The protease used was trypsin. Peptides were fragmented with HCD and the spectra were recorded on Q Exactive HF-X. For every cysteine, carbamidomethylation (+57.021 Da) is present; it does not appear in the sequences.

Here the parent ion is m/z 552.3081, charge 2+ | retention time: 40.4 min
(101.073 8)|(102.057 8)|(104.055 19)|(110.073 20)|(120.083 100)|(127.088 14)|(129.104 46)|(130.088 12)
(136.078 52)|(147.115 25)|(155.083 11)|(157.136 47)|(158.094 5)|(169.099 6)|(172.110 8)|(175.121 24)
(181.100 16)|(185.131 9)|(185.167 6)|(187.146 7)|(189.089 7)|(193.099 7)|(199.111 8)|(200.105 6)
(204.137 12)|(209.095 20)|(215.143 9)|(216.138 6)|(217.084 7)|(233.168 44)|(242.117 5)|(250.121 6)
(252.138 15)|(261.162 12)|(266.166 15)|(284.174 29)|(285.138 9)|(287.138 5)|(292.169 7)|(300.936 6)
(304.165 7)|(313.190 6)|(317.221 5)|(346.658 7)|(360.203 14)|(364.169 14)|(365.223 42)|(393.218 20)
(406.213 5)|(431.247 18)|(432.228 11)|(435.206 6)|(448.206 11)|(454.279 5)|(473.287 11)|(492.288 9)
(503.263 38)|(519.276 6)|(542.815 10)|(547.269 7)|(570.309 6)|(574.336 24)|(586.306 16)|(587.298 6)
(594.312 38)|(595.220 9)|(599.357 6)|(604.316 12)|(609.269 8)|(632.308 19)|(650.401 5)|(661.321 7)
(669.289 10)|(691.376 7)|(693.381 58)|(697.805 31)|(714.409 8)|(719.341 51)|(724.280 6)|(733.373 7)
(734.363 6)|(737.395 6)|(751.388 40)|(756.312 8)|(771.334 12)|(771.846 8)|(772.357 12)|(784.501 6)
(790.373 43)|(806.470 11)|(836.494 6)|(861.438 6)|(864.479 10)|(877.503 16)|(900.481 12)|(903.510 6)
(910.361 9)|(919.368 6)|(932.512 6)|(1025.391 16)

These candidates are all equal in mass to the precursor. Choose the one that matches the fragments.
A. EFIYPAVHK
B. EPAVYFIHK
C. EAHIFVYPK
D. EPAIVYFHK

Candidate D: EPAIVYFHK.

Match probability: 99%
What each peak is: 147.115: y1, 284.174: y2, 431.247: y3, 594.312: y4, 693.381: y5, 806.470: y6, 877.503: y7, 129.104: y1-H2O, 130.088: y1-NH3, 266.166: y2-H2O, 209.095: b2-H2O, 393.218: b4-H2O, 492.288: b5-H2O, 102.057: a1, 199.111: a2, 448.206: internal-YFH, 110.073: imm(H), 120.083: imm(F), 136.078: imm(Y)